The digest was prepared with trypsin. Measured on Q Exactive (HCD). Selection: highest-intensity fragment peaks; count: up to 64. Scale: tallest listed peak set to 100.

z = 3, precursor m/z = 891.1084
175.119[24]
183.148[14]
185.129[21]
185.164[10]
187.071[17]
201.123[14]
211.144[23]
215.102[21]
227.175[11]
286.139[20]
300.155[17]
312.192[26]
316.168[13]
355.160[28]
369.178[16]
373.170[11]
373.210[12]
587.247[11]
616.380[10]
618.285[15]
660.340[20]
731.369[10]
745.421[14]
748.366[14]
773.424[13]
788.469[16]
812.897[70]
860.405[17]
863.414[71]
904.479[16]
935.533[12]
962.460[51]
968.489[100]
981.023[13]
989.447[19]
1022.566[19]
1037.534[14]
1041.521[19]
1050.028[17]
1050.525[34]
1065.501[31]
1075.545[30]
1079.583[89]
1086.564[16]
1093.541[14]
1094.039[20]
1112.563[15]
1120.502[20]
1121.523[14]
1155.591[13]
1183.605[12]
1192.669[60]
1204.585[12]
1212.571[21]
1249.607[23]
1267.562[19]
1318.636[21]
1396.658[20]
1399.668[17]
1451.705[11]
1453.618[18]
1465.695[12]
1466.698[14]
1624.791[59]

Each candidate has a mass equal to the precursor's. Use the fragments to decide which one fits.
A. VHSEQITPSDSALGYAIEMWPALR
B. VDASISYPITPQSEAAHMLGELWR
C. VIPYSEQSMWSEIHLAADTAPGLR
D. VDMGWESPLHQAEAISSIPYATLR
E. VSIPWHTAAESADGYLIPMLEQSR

Choice B (VDASISYPITPQSEAAHMLGELWR). Compare the matched b and y ions: 3 for A, 17 for B, 1 for C, 2 for D and 1 for E.

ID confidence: confident
Peak assignments: 175.119 [y1] | 215.102 [b2] | 286.139 [b3] | 300.155 [int(LGE)] | 312.192 [int(PIT)] | 355.160 [b4-H2O] | 373.170 [b4] | 660.340 [y5] | 773.424 [y6] | 812.897 [y14 2+] | 863.414 [y15 2+] | 904.479 [y7] | 968.489 [y17 2+] | 1041.521 [y8] | 1050.028 [y18 2+] | 1050.525 [y18 2+ isotope] | 1093.541 [y19 2+] | 1094.039 [y19 2+ isotope] | 1112.563 [y9] | 1183.605 [y10] | 1399.668 [y12] | 1624.791 [y14]